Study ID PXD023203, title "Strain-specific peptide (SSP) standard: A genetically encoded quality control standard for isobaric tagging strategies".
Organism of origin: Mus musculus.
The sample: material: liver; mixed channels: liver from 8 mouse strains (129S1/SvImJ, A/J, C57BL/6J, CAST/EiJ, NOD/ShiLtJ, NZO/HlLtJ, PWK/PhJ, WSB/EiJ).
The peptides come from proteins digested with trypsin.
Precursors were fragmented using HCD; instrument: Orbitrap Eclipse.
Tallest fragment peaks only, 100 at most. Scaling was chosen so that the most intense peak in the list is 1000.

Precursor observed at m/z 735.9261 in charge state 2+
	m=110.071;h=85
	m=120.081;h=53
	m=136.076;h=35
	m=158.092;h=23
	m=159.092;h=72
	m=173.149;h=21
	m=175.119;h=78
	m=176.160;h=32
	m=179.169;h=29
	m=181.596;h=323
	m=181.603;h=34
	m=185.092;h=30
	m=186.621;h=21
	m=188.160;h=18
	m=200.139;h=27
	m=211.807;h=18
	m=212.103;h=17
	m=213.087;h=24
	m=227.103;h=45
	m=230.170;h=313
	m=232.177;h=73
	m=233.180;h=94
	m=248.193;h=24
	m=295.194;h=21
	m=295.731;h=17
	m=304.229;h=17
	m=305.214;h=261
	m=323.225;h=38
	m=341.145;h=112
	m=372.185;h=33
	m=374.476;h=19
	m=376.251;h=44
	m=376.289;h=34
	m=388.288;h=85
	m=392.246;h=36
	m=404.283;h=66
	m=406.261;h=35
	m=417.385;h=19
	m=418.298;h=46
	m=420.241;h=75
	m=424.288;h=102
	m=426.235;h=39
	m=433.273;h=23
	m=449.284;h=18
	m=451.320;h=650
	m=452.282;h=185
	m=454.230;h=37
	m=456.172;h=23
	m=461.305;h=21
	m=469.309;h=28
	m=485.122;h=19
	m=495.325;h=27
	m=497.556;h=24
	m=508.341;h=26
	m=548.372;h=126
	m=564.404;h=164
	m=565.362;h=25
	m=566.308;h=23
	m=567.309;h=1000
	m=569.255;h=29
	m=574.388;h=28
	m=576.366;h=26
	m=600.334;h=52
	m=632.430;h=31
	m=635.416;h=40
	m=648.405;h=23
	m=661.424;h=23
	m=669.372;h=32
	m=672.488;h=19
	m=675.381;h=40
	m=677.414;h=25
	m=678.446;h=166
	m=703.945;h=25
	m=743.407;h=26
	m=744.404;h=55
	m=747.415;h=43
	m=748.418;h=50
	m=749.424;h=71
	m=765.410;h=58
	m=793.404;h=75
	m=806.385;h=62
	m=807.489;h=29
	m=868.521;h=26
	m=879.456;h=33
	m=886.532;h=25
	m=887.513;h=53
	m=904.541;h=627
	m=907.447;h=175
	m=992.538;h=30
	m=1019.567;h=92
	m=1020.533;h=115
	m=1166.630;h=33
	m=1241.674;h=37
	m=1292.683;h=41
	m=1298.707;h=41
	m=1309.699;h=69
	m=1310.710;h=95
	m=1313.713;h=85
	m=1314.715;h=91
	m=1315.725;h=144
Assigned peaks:
b2+: 567.309
y1+: 451.320
y5+: 904.541
intact tag: 305.214
b1+: 452.282
b5+: 907.447
y3+: 678.446
y2+: 564.404
b6+: 1020.533
int PEN: 341.145
a1+: 424.288
y6+: 1019.567
b4+: 793.404
a4+: 765.410
imm(F): 120.081
y5-NH3+: 887.513
int PE: 227.103
int PENI: 454.230
a5+: 879.456
int DP-CO: 185.092
a6+: 992.538
y4+: 807.489
y5-H2O+: 886.532
int DP: 213.087
int DPEN: 456.172
y3-NH3+: 661.424
Best hit: (+304.21)-FDPENIK(+304.21) - 99%
Molecular formula: C55[13C]14H109N11[15N]4O19 | Precursor mass error: +0.1 ppm | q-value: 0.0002 | Observed mass: 1469.838 Da | Order not shown by the fragments: none